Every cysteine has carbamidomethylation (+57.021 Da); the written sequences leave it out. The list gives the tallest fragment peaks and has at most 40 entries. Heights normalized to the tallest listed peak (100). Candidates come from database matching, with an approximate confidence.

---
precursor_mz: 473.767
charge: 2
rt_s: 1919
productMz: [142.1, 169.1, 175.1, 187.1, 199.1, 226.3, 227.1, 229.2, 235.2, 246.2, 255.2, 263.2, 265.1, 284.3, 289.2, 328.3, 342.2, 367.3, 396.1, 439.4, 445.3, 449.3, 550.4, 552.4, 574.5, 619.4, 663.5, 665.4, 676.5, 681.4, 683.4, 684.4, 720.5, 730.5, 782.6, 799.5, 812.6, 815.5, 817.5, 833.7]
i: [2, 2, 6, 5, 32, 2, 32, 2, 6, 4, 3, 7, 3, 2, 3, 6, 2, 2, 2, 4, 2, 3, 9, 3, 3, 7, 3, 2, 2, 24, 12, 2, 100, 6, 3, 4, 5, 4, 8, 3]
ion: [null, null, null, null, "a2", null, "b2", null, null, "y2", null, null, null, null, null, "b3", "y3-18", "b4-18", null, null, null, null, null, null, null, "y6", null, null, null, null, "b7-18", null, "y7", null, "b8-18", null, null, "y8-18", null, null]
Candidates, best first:
* IITGDSNVK (99%)
Modified residues: none | Theoretical neutral mass: 945.5131 Da | Matched intensity: 62% | Bonds covered: 3 of 8 | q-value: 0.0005 | Protein's organism: Leishmania donovani | Neutral mass: 945.519 Da | Order taken from the database: G4-N7, V8-K9

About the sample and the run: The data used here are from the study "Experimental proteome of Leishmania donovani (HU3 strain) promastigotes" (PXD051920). The origin of the sample is Leishmania donovani. Recorded for this sample: strain: HU3; material: promastigote cells; time: mid-logarithmic growth phase; medium: RPMI with 10% fetal bovine serum and hemin. Proteins were proteolysed with trypsin. Spectrometer: LTQ Orbitrap Velos. Expect fragment mass errors of up to 0.5 m/z.